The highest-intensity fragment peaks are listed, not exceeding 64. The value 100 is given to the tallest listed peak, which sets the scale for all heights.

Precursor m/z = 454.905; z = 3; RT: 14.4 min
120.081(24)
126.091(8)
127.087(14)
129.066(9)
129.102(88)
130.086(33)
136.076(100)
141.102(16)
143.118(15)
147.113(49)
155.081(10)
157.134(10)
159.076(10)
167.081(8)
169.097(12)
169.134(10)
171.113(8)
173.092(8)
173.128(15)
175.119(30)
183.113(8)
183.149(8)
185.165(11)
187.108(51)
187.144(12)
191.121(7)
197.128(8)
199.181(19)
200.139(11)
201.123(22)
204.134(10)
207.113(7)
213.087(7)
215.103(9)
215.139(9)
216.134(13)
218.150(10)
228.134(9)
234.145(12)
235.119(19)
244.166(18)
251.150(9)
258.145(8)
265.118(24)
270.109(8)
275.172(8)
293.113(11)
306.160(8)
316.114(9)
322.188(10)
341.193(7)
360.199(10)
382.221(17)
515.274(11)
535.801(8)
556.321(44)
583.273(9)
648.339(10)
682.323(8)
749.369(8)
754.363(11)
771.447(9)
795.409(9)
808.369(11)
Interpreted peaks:
m/z 175.119: y1 +R
m/z 360.199: y3 +GQ
m/z 556.321: y5 +PV
m/z 771.447: y7 +SK
m/z 535.801: y10++ +ADL
m/z 293.113: b2 +YE
m/z 265.118: a2
m/z 316.114: internal EAD
m/z 136.076: immonium Y
Ranked matches:
1. YEADLSKPVGQR (prob. 0.90)
PTMs: none
Calculated mass: 1361.6939 Da
Bond coverage: 5 of 11
Measured neutral mass: 1361.693 Da

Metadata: Cecal microbial cells incubated anaerobically at 37 °C in 10-fold diluted Gifu medium with 4 g/l inulin or U-13C-inulin; proteins trypsin-digested; label-free DDA LC-MS/MS on Orbitrap Fusion. Enzyme used for proteolysis: trypsin. Fragmentation was carried out by HCD, with Orbitrap Fusion as the instrument.